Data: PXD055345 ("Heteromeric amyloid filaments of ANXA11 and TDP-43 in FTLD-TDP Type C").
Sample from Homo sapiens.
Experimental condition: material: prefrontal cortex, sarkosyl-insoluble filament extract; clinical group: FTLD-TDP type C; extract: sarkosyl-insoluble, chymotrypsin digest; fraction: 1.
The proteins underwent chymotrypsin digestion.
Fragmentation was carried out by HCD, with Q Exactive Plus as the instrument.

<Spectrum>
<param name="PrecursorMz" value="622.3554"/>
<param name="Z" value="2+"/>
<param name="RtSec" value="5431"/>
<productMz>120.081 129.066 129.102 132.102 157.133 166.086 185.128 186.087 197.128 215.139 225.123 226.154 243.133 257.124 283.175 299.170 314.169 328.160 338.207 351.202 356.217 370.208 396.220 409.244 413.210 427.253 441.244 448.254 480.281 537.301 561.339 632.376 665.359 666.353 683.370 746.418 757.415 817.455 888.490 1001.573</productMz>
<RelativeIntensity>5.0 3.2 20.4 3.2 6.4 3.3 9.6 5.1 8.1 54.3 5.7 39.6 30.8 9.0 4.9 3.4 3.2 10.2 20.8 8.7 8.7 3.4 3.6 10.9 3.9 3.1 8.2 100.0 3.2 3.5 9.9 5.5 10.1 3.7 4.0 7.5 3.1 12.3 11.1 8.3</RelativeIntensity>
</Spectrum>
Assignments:
- 166.086: y1 +F
- 351.202: y3 +KG
- 448.254: y4 +P
- 561.339: y5 +I
- 632.376: y6 +A
- 746.418: y7 +N
- 817.455: y8 +A
- 888.490: y9 +A
- 1001.573: y10 +L
- 243.133: b2 +EI
- 356.217: b3 +L
- 427.253: b4 +A
- 683.370: b7 +ANA
- 225.123: b2-H2O
- 338.207: b3-H2O
- 409.244: b4-H2O
- 480.281: b5-H2O
- 665.359: b7-H2O
- 215.139: a2
- 157.133: int(LA-CO)
- 185.128: int(LA)
- 186.087: int(AN)
- 226.154: int(PK)
- 257.124: int(AAN)
- 283.175: int(PKG)
- 299.170: int(NAI)
- 328.160: int(AANA)
- 370.208: int(LAAN)
- 120.081: imm(F)
What it could be:
- EILAANAIPKGF (confident)
Modified residues: none
Molecular formula: C58H94N14O16
Calculated mass: 1242.6972 Da
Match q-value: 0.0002
Source protein: Myosin-11 (MYH11, P35749)
Protein's organism: Homo sapiens
Observed mass: 1242.696 Da
Residues the ladder does not order: E1-I2, K10-G11